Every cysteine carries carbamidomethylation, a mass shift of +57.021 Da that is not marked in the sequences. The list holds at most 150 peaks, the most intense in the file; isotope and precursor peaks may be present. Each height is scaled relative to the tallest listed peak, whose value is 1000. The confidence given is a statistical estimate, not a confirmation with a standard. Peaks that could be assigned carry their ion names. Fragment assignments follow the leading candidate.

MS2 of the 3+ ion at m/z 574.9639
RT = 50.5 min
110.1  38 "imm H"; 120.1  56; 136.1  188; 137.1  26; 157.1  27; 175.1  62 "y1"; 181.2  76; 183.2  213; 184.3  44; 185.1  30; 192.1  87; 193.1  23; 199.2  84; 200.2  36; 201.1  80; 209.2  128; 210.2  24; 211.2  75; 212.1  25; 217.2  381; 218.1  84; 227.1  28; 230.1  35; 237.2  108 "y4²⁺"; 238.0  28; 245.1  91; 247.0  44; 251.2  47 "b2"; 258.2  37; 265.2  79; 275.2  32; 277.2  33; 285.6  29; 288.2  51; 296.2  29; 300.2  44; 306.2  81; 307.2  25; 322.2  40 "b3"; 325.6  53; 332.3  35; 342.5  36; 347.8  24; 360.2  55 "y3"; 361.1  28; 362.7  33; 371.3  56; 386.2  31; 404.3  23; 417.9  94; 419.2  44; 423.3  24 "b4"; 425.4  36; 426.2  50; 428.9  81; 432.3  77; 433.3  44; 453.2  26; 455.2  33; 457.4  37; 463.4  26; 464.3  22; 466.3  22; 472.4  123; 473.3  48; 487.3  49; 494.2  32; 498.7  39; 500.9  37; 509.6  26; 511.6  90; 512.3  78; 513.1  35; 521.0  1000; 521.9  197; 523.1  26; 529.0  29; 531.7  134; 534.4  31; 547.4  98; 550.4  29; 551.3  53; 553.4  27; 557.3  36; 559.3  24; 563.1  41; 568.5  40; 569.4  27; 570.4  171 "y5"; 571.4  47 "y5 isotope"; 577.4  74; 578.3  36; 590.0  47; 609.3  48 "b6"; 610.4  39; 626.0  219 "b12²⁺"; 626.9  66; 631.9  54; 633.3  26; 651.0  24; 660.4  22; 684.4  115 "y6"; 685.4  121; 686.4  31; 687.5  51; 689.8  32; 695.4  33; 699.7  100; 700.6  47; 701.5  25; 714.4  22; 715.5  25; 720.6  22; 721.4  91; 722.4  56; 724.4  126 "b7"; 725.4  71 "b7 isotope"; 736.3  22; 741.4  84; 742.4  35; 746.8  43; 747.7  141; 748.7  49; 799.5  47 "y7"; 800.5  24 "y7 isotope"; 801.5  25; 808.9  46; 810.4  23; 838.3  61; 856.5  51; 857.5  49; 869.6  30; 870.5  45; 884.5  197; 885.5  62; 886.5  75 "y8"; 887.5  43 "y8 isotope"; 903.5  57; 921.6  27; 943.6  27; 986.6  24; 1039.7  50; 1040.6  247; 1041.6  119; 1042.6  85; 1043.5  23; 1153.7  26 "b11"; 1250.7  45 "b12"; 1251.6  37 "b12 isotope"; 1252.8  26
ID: LHATSVDLSDNPLGQR (99%)
Modified residues: none
Elemental formula: C72H119N23O26
Monoisotopic mass: 1721.8697 Da
Bonds covered: 12 of 15
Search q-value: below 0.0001
Protein match: Uncharacterized protein (TGME49_284620, S8FB83)
Protein positions: 1621-1636
Species: Toxoplasma gondii
Measured neutral mass: 1721.870 Da
Order taken from the database: L1-H2, S5-V6, G14-Q15

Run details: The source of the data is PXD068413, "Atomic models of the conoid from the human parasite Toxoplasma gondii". The sample was prepared from Toxoplasma gondii. Protein digestion was performed with trypsin. Spectra were acquired on Orbitrap Eclipse. Low-resolution MS/MS; allow 0.5 m/z on fragment masses.